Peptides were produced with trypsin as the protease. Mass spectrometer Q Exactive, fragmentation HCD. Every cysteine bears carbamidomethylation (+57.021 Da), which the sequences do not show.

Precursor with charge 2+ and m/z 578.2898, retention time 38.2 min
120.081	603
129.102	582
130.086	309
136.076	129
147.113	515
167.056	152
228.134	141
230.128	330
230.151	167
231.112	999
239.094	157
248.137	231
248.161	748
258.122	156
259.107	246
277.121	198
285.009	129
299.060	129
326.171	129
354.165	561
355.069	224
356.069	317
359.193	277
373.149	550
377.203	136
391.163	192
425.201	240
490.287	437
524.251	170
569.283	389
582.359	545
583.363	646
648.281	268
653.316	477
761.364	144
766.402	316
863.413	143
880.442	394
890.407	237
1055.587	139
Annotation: y1 = 147.113, y2 = 248.161, y3 = 377.203, y4 = 490.287, y5 = 653.316, y6 = 766.402, y7 = 880.442, y1-H2O = 129.102, y1-NH3 = 130.086, y2-H2O = 230.151, y3-H2O = 359.193, y7-NH3 = 863.413, b2-H2O = 258.122, b2-NH3 = 259.107, b3-NH3 = 373.149, b5-H2O = 648.281, b6-H2O = 761.364, b7-H2O = 890.407, a2 = 248.137, precursor-H2O 2+ = 569.283, int(NL) = 228.134, int(LM(+31.99)) = 277.121, int(NLM(+31.99)) = 391.163, Imm-F = 120.081
Candidates, best first:
1) QFNLM(+31.99)LETK (very likely)
Theoretical neutral mass: 1154.5642 Da
Mass error: +0.8 ppm
Matched intensity: 61%
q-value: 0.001
Precursor neutral mass: 1154.565 Da
Stretches of unproven order: Q1-F2